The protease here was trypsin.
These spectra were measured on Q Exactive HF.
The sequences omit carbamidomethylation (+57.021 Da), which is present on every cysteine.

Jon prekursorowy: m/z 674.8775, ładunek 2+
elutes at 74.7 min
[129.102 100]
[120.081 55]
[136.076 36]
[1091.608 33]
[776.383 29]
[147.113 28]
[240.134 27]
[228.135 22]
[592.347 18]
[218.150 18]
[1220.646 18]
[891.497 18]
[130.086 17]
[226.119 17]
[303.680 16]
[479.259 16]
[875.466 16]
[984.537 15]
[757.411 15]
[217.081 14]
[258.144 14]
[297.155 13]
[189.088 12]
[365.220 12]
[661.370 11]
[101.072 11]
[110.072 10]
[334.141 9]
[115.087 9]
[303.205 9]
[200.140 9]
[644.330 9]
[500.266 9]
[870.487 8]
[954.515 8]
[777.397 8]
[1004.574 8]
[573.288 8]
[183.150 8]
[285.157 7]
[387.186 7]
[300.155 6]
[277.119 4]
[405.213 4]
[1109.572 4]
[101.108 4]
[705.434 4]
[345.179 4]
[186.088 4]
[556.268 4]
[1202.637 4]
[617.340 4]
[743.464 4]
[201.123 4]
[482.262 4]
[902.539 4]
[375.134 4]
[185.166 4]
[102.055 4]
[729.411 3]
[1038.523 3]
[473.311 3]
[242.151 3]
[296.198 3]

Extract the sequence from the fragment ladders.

The precursor, m/z 674.8775 with charge state 2+, has neutral mass 1347.740 Da.

y series read C-terminus first; origin at water plus a proton (19.018):
y1 147.113: +128.095 = K
y2 218.150: +71.037 = A
y3 365.220: +147.070 = F
y4 479.259: +114.039 = N
y5 592.347: +113.088 = L/I
y6 705.434: +113.087 = L/I
y? 891.497: +186.063 = possibly W, or A + D, or E + G
y? 1004.574: +113.077 = L/I
y? 1091.608: +87.034 = S
y? 1220.646: +129.038 = E
Taking the last y ion from MH+ leaves 128.10 = K

Start at 1.007 (a proton) and follow the b series from the N-terminus:
b2 258.144: +257.137 = possibly E + K, or R + T
b3 345.179: +87.035 = S
b5 573.288: +228.109 = possibly D + L/I, or E + V, or M + P
b6 644.330: +71.042 = A
b7 757.411: +113.081 = L/I
b8 870.487: +113.076 = L/I
b9 984.537: +114.050 = N
b11 1202.637: +218.100 = possibly A + F
Delta mass, final b ion to full peptide (MH+ minus water): 128.10 = K

The complement of y 891.497 lies 115.03 from b 573.288: D

This spectrum was matched to KESLDAILNFAK, which has a computed mass of 1347.740 Da. Telling L from I takes more than these masses.

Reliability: 0.99
Ion assignments: 101.108: a1 | 102.055: imm. E | 120.081: imm. F | 129.102: y1-H2O | 130.086: y1-NH3 | 147.113: y1 | 189.088: internal ES-CO | 200.140: y2-H2O | 201.123: y2-NH3 | 217.081: internal ES | 218.150: y2 | 228.135: internal LN | 240.134: b2-H2O | 258.144: b2 | 300.155: internal LDA | 345.179: b3 | 365.220: y3 | 387.186: internal SLDA | 479.259: y4 | 556.268: b5-NH3 | 573.288: b5 | 592.347: y5 | 644.330: b6 | 705.434: y6 | 729.411: a7 | 757.411: b7 | 870.487: b8 | 891.497: y8 | 984.537: b9 | 1004.574: y9 | 1091.608: y10 | 1202.637: b11 | 1220.646: y11